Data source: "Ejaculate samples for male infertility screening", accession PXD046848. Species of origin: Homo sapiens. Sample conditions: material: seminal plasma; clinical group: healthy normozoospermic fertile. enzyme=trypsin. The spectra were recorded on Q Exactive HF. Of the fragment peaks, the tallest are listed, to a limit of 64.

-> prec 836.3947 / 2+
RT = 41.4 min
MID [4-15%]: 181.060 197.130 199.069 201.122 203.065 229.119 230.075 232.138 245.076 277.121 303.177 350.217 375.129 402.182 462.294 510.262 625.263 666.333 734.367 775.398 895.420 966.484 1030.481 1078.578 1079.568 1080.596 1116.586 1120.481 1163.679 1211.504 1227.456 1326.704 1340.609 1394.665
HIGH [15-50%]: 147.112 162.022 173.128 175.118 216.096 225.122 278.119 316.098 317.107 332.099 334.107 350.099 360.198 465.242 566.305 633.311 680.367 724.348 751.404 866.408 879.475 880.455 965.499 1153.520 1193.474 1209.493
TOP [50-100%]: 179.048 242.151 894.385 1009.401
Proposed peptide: LQC[Carbamidomethyl]VDLHVISNDVC[Carbamidomethyl] (99%)
PTMs: carbamidomethylation on C3 and carbamidomethylation on C14 | Matched intensity: 25% | Taxon: Homo sapiens
Annotated peaks:
y1	179.048
b2-NH3	225.122
b2	242.151
y2	278.119
internal-SND	317.107
internal-LHV	350.217
y3-H2O	375.129
b3	402.182
b7	866.408
b8	965.499
b9	1078.578
y10-H2O	1153.520
b12	1394.665